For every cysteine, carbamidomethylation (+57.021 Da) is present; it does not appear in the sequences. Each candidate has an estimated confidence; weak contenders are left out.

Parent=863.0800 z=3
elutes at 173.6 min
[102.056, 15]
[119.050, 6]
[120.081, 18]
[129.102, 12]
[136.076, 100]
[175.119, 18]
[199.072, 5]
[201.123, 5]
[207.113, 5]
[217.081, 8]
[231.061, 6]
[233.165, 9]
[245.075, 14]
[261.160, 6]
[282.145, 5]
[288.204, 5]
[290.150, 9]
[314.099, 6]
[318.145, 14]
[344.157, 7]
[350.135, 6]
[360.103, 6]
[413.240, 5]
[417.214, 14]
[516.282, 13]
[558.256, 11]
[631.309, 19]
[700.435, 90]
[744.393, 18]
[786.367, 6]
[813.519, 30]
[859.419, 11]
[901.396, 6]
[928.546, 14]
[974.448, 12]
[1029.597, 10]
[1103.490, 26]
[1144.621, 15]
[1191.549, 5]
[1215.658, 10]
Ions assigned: 102.056 (immonium E); 136.076 (immonium Y); 175.119 (y1); 199.072 (internal-DT-H2O); 217.081 (internal-DT); 231.061 (internal-DD); 245.075 (internal-DE); 288.204 (y2); 350.135 (internal-YAD); 360.103 (internal-DDE); 413.240 (internal-IPTT); 700.435 (y6); 813.519 (y7); 928.546 (y8); 1029.597 (y9); 1144.621 (y10); 1215.658 (y11)
Proposed sequence: (+42.01)-M(+15.99)AYVVDLDDEYADTDIPTTLIR [0.90]
PTMs: acetylation on the N-terminus and oxidation on M1; Molecular formula: C113H175N25O42S; Mass error: +5.2 ppm; Backbone bonds with an ion: 8 of 21; Source protein: Protein Red (IK, Q13123); Protein's organism: Homo sapiens; Precursor neutral mass: 2586.218 Da; Stretches of unproven order: M1-Y11, P17-L20

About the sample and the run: The sample originates from Homo sapiens. Experimental condition: material: peripheral blood mononuclear cells; treatment: inflammatory stimulation plus dexamethasone; extract: nuclear proteins; method: Q Exactive LC-MS/MS. Digestion of the proteins employed trypsin. The spectra were recorded with HCD fragmentation.